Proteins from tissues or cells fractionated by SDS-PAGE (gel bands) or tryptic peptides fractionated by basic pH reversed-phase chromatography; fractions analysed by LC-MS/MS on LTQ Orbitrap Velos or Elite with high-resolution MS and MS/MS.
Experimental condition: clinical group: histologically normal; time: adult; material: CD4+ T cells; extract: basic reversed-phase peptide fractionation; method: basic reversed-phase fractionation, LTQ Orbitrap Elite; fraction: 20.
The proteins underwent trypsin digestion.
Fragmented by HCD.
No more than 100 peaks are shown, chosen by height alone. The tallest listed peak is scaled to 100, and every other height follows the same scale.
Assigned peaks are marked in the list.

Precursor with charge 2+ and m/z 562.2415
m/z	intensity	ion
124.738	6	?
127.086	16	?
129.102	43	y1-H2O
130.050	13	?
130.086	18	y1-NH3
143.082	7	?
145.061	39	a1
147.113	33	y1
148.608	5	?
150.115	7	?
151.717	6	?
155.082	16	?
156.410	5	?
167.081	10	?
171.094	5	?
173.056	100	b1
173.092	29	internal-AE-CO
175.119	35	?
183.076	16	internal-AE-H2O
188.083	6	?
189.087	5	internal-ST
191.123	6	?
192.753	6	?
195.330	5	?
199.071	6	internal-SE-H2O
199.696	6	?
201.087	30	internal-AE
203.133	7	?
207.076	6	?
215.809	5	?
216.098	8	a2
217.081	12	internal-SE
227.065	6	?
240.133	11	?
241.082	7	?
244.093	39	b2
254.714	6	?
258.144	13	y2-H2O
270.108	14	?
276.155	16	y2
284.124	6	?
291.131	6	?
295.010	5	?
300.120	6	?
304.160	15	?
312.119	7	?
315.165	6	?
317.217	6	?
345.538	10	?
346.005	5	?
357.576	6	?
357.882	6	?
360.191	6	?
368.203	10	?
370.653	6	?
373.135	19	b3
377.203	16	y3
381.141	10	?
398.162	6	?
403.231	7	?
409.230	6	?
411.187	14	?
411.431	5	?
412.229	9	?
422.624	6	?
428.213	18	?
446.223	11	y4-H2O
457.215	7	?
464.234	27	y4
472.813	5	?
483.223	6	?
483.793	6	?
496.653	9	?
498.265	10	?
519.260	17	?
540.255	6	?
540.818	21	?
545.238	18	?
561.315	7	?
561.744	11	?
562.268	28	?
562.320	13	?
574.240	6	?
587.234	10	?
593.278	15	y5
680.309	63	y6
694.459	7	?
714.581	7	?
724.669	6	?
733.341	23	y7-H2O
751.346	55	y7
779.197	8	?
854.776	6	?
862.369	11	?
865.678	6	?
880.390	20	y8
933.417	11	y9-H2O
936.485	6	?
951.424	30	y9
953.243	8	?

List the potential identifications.
(carb)-EAEASESTEK, almost certain